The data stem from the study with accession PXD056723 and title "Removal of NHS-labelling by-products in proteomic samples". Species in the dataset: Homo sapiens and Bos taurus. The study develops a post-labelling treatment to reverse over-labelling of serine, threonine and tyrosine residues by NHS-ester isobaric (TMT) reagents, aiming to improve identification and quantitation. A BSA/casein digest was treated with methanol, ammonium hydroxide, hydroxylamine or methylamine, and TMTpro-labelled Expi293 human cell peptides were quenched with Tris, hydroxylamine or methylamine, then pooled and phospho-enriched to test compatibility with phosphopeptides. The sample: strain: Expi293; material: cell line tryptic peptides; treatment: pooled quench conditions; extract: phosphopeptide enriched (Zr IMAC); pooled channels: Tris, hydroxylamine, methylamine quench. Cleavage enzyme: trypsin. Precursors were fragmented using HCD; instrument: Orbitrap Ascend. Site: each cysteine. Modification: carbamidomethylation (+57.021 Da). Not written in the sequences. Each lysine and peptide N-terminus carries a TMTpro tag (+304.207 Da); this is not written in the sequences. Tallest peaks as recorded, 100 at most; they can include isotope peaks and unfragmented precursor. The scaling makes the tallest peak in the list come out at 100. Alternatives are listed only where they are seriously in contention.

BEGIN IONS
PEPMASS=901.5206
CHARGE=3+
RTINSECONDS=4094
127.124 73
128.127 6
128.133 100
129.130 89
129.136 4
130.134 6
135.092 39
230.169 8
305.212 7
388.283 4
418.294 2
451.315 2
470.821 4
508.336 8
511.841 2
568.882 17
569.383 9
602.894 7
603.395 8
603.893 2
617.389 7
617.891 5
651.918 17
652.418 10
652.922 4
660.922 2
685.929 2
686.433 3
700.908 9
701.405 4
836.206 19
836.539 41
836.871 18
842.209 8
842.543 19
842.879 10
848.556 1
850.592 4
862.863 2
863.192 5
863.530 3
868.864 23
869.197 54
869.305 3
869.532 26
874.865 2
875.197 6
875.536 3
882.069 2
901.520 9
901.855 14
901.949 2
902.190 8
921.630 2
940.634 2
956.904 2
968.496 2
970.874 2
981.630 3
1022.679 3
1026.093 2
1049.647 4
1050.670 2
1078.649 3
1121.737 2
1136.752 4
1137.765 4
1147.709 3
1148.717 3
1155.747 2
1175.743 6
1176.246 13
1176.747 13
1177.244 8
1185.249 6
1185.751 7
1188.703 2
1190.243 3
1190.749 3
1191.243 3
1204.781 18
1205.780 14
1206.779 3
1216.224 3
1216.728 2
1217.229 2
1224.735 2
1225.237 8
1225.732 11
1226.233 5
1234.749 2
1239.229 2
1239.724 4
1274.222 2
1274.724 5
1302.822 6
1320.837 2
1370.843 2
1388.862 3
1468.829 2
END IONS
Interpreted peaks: 451.315 = y1 | 508.336 = y2 | 940.634 = y3 | 470.821 = y3 2+ | 1136.752 = y5 | 568.882 = y5 2+ | 700.908 = y7 2+ | 418.294 = b1 | 850.592 = b2 | 921.630 = b3 | 1022.679 = b4 | 511.841 = b4 2+ | 1121.737 = b5 | 603.395 = y6-H3PO4 2+ | 1302.822 = y7-H3PO4 | 651.918 = y7-H3PO4 2+ | 1204.781 = b6-H3PO4 | 602.894 = b6-H3PO4 2+ | 1468.829 = b8-H3PO4 | 868.864 = precursor-H3PO4 3+ | 901.520 = precursor 3+ | 305.212 = cleaved tag | 127.124 = reporter ion | 128.127 = reporter ion | 128.133 = reporter ion | 129.130 = reporter ion | 129.136 = reporter ion | 130.134 = reporter ion | 569.383 = y5 2+ isotope | 603.893 = y6-H3PO4 2+ isotope | 652.418 = y7-H3PO4 2+ isotope | 652.922 = y7-H3PO4 2+ 2nd isotope | 701.405 = y7 2+ isotope | 869.197 = precursor-H3PO4 3+ isotope | 869.532 = precursor-H3PO4 3+ 2nd isotope | 901.855 = precursor 3+ isotope | 902.190 = precursor 3+ 2nd isotope | 1137.765 = y5 isotope | 1205.780 = b6-H3PO4 isotope | 1206.779 = b6-H3PO4 2nd isotope
Ranked matches: {"LKATVT[Phospho]PS[Phospho]PVKGK": 0.99}
Error: -10.8 ppm | Backbone bonds with an ion: 10 of 12 | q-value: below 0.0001